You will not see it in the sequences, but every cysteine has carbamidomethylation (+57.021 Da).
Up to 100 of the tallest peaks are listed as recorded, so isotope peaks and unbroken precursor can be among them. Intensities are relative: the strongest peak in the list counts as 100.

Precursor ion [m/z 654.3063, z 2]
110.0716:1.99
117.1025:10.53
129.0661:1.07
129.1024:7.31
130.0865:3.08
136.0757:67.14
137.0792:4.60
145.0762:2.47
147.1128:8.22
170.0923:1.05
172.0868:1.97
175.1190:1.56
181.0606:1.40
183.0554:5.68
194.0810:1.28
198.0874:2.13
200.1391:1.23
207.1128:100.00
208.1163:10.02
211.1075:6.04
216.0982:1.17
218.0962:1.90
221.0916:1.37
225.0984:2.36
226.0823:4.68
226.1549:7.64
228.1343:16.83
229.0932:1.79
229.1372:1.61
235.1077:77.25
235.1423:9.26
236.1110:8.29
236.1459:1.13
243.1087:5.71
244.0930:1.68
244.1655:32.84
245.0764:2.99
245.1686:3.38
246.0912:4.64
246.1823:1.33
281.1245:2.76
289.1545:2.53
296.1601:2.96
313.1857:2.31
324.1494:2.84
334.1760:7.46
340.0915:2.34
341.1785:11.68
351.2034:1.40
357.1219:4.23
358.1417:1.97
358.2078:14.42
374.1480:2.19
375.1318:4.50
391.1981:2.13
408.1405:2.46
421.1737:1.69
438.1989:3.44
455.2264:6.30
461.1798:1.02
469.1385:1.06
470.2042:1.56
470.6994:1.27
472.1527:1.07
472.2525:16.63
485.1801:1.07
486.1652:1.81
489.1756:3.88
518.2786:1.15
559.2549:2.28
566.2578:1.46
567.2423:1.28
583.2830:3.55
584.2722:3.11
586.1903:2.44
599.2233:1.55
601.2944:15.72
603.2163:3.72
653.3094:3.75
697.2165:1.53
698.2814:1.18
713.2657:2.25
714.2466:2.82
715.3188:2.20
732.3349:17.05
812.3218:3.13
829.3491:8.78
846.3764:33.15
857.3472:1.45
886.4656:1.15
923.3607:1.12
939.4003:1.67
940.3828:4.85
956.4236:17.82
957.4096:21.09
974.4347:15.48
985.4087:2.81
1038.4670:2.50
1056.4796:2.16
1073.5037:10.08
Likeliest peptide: AYVQNMENNPK
ID confidence: very strong
Chemical formula: C55H86N16O19S; Monoisotopic mass: 1306.5976 Da; Precursor mass error: +0.4 ppm; Matched intensity: 81%; Bonds covered: 9 of 10; Measured neutral mass: 1306.598 Da
Assignments:
- 129.10: y1-H2O
- 130.09: y1-NH3
- 136.08: imm(Y)
- 137.08: imm(Y)+i
- 147.11: y1
- 200.14: VQ-CO internal
- 207.11: a2
- 208.12: a2+i
- 216.10: EN-CO internal
- 218.10: NM-CO internal
- 226.08: EN-H2O internal
- 226.15: y2-H2O
- 228.13: VQ internal
- 229.09: NN internal
- 229.14: VQ internal+i
- 235.11: b2
- 236.11: b2+i
- 243.11: QN internal
- 244.09: EN internal
- 244.17: y2
- 245.17: y2+i
- 246.09: NM internal
- 334.18: b3
- 341.18: y3-NH3
- 357.12: NME-H2O internal
- 358.21: y3
- 374.15: QNM internal
- 375.13: NME internal
- 391.20: YVQ internal
- 455.23: y4-NH3
- 472.25: y4
- 489.18: NMEN internal
- 559.25: b5-NH3
- 583.28: y5-H2O
- 584.27: y5-NH3
- 601.29: y5
- 732.33: y6
- 829.35: y7-NH3
- 846.38: y7
- 956.42: y8-H2O
- 957.41: y8-NH3
- 974.43: y8
- 1056.48: y9-NH3
- 1073.50: y9

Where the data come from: Organisms in this study: Spodoptera frugiperda and Trichoplusia ni. Recorded for this sample: strain: Sf21; material: cells; extract: tryptic peptides, high pH reversed-phase prefractionated; method: MaxQuant Andromeda peak list, HCD FTMS. Digestion of the proteins employed trypsin. Fragments with a clear isotope pattern were recalculated as singly charged ions.